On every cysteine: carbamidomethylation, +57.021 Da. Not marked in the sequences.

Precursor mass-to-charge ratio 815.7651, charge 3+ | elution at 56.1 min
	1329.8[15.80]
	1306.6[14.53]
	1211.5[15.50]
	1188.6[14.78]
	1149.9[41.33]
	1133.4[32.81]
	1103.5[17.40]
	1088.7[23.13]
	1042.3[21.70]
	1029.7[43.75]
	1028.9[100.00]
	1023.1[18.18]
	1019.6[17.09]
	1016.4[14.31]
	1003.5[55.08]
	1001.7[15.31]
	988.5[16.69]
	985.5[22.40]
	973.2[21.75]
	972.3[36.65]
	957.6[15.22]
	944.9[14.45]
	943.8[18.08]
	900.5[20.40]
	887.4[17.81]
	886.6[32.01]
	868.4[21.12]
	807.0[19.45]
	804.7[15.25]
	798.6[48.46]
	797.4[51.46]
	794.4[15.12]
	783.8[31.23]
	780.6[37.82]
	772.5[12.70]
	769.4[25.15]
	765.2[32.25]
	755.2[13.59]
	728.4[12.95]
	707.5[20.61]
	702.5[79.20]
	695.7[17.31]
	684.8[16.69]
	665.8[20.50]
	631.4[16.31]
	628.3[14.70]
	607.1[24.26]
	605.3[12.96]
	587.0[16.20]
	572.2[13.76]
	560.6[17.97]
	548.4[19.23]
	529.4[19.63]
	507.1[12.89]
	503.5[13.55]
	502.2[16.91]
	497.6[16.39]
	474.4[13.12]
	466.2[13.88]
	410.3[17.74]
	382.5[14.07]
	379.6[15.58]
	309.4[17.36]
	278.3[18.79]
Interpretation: AM(+15.99)LADIAALTGGEVISDELGLELK - 90%
Mods: oxidation on M2
Calculated monoisotopic mass: 2444.2720 Da
Error: +0.6 ppm
Share of listed intensity explained: 29%
Bond coverage: 7 of 23
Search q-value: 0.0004
Protein match: Chaperonin GroEL (groL, A0A1F2PEH1)
Residues: 285-308
Matched peaks:
1003.5: y9
780.6: y15++
631.4: b6
702.5: b7 +A
886.6: b9 +AL
1329.8: b14
665.8: b14++
972.3: b20++
1028.9: b21++ +L
607.1: b13-H2O++
887.4: b9 M+1

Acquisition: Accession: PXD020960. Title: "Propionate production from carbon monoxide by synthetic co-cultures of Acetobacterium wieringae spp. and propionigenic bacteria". Species in the dataset: Acetobacterium wieringae and Anaerotignum neopropionicum DSM 3847. The study asks how a synthetic co-culture of the carboxydotrophic acetogen Acetobacterium wieringae strain JM and the propionigenic Anaerotignum neopropionicum converts carbon monoxide into propionate. Co-cultures grown on CO with acetate were sampled for proteomics at the acetogenic phase (day 4) and at later propionigenic phases (days 11 and 15); gel lanes were cut into slices and measured separately. Recorded for this sample: strain: Acetobacterium wieringae strain JM + Anaerotignum neopropionicum DSM 3847; material: cell pellet; treatment: carbon monoxide with 20 mM acetate; medium: basal medium with 1 mM formate, 0.1 g/L yeast extract, 20 mM acetate, CO/N2/CO2 (50:30:20) headspace; time: day 4; extract: SDS lysate, in-gel trypsin digest; fraction: gel slice 2. Digestion enzyme: trypsin. The measurements used LTQ Orbitrap as the mass spectrometer and CID for fragmentation. The fragment scans are low resolution (about ±0.5 m/z).